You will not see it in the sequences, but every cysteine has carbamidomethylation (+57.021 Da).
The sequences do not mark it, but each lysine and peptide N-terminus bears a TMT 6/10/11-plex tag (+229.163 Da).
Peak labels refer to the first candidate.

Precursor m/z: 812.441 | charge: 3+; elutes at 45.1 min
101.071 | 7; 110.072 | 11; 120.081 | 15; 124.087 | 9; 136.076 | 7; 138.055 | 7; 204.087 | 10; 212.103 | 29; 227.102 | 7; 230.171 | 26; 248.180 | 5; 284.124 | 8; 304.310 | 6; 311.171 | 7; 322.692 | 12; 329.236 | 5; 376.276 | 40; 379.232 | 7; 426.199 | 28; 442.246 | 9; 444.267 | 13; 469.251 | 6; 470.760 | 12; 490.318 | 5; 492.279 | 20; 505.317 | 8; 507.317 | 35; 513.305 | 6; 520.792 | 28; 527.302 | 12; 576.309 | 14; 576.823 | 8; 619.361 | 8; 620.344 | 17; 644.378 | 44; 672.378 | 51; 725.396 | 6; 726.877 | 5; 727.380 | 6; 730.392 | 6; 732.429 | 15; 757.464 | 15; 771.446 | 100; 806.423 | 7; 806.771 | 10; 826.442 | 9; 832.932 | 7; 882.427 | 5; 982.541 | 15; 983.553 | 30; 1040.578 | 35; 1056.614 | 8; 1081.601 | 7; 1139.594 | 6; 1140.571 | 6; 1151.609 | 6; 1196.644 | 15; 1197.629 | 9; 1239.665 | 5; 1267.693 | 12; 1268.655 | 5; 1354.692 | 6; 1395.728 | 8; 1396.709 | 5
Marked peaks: 376.276: y1 +K | 507.317: y2 +M | 644.378: y3 +H | 322.692: y3++ | 757.464: y4 +L | 379.232: y4++ | 983.553: y6 +PE | 492.279: y6++ | 1040.578: y7 +G | 520.792: y7++ | 1239.665: y9 +AQ | 620.344: y9++ | 1354.692: y10 +D | 727.380: y11++ +V | 832.932: y13++ +PN | 329.236: b1 +V | 444.267: b2 +D | 672.378: b4 +ID | 771.446: b5 +V | 982.541: b7 +PN | 1081.601: b8 +V | 1196.644: b9 +D | 1267.693: b10 +A | 1395.728: b11 +Q | 1151.609: y8-NH3 | 576.309: y8-NH3++ | 806.423: precursor-H2O+++ | 806.771: precursor-NH3+++ | 212.103: int PN | 227.102: int PE | 284.124: int GPE | 311.171: int VPN | 426.199: int DVPN | 101.071: Imm-Q | 110.072: Imm-H | 230.171: whole tag
What it could be:
#1 VDIDVPNVDAQGPELHMK [confident]
PTMs: only the fixed ones
Monoisotopic mass: 2434.2932 Da
Share of listed intensity explained: 76%
Backbone bonds with an ion: 14 of 17
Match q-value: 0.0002
Species: Rattus norvegicus
Measured neutral mass: 2434.301 Da

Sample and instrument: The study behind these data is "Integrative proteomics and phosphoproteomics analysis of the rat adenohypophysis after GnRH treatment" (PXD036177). The biological material was derived from Rattus norvegicus. Conditions of this sample: material: adenohypophysis; multiplexed conditions: negative control and GnRH (gonadorelin) treated. The digesting enzyme was trypsin. Precursors were fragmented using HCD; instrument: Q Exactive HF.